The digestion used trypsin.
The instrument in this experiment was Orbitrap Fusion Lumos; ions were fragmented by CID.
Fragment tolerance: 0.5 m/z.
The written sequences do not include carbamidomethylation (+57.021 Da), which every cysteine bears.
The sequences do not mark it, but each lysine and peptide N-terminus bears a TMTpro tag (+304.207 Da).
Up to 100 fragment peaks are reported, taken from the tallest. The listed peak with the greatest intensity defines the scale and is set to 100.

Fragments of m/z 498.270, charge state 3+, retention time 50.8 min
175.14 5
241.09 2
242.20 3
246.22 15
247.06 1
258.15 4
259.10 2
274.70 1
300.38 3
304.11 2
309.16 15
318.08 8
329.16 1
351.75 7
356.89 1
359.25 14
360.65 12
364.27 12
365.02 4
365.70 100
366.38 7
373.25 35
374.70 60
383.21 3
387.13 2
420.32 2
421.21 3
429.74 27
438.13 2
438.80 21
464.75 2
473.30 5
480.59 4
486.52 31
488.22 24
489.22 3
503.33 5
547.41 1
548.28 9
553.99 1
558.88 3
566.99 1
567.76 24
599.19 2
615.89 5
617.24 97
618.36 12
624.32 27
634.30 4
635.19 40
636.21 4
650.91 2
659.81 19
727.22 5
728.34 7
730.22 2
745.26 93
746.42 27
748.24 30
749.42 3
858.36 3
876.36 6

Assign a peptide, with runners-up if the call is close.
DQSLQEELAR
ID confidence: very strong, 99%

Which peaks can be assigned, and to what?
y(1): 175.14
y(2): 246.22
y(3): 359.25
y(4): 488.22
y(5): 617.24
y(5)^2+: 309.16
y(6): 745.26
y(6)^2+: 373.25
y(8)^2+: 473.30
b(1): 420.32
b(2): 548.28
b(3): 635.19
b(4): 748.24
b(4)^2+: 374.70
b(5): 876.36
b(5)^2+: 438.80
b(6)^2+: 503.33
b(7)^2+: 567.76
b(8)^2+: 624.32
b(9)^2+: 659.81
y(6)-H2O^2+: 364.27
b(7)-H2O^2+: 558.88
y(7)^2+ or b(5)-H2O^2+: 429.74
y(4) M+1: 489.22
y(5) M+1: 618.36
b(3) M+1: 636.21
y(6) M+1: 746.42
b(4) M+1: 749.42

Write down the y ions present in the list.
y1, y2, y3, y4, y5, y6 and y8.

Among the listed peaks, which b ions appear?
b1, b2, b3, b4, b5, b6, b7, b8 and b9.

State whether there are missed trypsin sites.
No missed cleavages.